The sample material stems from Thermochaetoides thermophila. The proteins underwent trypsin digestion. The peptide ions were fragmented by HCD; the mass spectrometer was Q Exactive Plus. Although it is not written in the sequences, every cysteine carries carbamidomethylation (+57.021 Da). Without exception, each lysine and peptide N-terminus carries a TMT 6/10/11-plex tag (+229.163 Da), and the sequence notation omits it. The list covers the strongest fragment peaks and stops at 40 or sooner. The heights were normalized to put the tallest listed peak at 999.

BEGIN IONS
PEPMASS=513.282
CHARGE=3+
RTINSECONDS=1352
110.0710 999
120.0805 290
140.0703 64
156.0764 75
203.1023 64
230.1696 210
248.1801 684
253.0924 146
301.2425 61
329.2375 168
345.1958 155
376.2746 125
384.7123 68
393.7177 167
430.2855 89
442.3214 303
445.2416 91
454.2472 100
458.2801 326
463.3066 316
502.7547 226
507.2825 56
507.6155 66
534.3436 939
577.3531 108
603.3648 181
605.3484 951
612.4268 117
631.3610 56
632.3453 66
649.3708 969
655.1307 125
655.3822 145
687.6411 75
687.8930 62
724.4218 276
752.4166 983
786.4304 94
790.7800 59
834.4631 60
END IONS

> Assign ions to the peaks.
110.0710 Imm-H | 120.0805 Imm-F | 230.1696 whole tag | 253.0924 int HN[Deamidated] | 345.1958 b1 | 376.2746 y1 | 384.7123 y5-H2O 2+ | 393.7177 y5 2+ | 430.2855 a2 | 445.2416 b5 2+ | 458.2801 b2 | 463.3066 y2 | 502.7547 b6 2+ | 507.2825 p-H2O 3+ | 507.6155 p-H2O 3+ isotope | 534.3436 y3 | 577.3531 a3 | 605.3484 b3 | 631.3610 y4-H2O | 632.3453 y4-NH3 | 649.3708 y4 | 724.4218 a4 | 752.4166 b4 | 786.4304 y5

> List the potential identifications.
DIFFHN[Deamidated]ASK (firm, 99%)

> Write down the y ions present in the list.
y1, y2, y3, y4 and y5.

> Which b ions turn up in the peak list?
b1, b2, b3, b4, b5 and b6.